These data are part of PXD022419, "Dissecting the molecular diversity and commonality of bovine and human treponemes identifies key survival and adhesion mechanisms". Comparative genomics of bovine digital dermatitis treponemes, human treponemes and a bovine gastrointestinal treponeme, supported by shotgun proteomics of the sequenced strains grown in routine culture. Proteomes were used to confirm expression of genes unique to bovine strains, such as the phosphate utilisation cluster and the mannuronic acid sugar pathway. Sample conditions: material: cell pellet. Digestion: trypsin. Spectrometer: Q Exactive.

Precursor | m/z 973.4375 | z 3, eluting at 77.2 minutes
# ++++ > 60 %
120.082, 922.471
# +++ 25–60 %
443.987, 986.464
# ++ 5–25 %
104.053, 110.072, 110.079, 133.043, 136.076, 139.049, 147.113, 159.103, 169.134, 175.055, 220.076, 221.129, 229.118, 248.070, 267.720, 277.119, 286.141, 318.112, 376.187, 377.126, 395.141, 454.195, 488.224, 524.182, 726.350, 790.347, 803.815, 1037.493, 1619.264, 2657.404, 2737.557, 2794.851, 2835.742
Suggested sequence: C[Carbamidomethyl]SFEVAAMDLGMGSTFLDPVSSQM[Oxidation]GHK (confidence 90%)
Modified residues: carbamidomethylation on C1 and oxidation on M24; Chemical formula: C123H192N32O42S4; Mass error: +5.2 ppm; Bond coverage: 7 of 26; From protein: Ornithine carbamoyltransferase (HMPREF9195_01151, A0AA87TEX5); Position in protein: 62-88
Peak assignments: 104.053 -> imm. M | 110.072 -> imm. H | 120.082 -> imm. F | 133.043 -> a1 | 147.113 -> y1 | 220.076 -> a2 | 229.118 -> int(EV) | 248.070 -> b2 | 277.119 -> int(FE) | 286.141 -> int(DLG) | 318.112 -> int(AMD) | 376.187 -> int(FEV) | 377.126 -> b3-H2O | 395.141 -> b3 | 488.224 -> y4 | 524.182 -> b4 | 726.350 -> y7-CH4SO | 790.347 -> y7 | 922.471 -> y9-CH4SO | 986.464 -> y9